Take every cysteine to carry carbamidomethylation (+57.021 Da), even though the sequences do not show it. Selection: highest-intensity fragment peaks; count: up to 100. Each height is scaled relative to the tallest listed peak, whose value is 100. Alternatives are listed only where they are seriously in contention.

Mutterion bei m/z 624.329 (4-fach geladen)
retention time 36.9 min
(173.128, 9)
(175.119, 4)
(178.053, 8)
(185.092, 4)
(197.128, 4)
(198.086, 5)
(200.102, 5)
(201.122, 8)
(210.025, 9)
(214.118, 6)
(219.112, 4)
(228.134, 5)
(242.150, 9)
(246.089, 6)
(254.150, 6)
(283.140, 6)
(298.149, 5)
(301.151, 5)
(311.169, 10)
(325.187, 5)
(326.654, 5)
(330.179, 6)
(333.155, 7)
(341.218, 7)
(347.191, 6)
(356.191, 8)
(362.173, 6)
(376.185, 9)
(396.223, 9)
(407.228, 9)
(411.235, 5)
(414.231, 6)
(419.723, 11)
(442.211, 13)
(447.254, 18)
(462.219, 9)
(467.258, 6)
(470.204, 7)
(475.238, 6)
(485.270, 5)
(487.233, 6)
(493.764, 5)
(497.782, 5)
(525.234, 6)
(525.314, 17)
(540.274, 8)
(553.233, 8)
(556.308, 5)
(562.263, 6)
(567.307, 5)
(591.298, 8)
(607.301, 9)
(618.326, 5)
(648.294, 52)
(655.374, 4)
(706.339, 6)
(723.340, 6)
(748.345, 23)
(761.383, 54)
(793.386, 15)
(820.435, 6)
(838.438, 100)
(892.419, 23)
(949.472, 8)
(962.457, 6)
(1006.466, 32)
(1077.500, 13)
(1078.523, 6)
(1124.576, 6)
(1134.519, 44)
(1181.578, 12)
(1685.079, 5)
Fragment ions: 214.118 -> b3 | 242.150 -> AAV internal | 283.140 -> b4-H2O | 301.151 -> b4 | 396.223 -> b5-H2O | 414.231 -> b5 | 419.723 -> y8++ | 467.258 -> b6-H2O | 475.238 -> y9-NH3++ | 485.270 -> b6 | 525.314 -> y5 | 556.308 -> b7 | 591.298 -> y12++ | 655.374 -> b8 | 820.435 -> y8-H2O | 838.438 -> y8 | 949.472 -> y9-NH3 | 1124.576 -> y11 | 1181.578 -> y12
Leading candidate: AAASLAAVSGTAAASLGSAQPTDLGAHK [strong]
Matched intensity: 30% | Neutral mass: 2493.287 Da

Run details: Cleaved with trypsin. The data come from Q Exactive Plus.